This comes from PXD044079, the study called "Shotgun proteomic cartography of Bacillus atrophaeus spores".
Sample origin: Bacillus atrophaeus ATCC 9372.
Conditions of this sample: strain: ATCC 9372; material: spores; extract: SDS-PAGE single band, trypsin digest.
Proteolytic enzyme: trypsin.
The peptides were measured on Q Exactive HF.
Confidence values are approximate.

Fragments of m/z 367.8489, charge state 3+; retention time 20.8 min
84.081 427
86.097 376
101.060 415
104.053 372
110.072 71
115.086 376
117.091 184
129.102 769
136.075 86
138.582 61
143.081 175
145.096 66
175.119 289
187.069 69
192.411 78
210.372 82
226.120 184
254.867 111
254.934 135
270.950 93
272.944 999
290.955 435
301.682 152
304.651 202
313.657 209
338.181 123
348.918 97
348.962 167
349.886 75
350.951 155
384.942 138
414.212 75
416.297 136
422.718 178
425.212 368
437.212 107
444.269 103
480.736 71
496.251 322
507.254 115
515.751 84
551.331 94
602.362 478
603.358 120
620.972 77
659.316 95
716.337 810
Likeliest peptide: AADKGYASYR [very strong]
Formula: C48H72N14O16; Theoretical neutral mass: 1100.5251 Da; Mass error: -0.2 ppm; Explained intensity: 32%; Bond coverage: 9 of 9; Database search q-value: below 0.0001; Protein match: Dehydrogenase (BATR1942_00615, A0ABM5LTB2); Location: 193-202; Taxon: Bacillus atrophaeus; Precursor neutral mass: 1100.525 Da; Order taken from the database: none
Ion assignments: 716.337 (y6); 84.081 (Imm-K-NH3); 115.086 (a2); 425.212 (y3); 496.251 (y4); 175.119 (y1); 422.718 (y7^2+); 143.081 (b2); 338.181 (y2); 659.316 (y5); 136.075 (Imm-Y); 515.751 (y9^2+)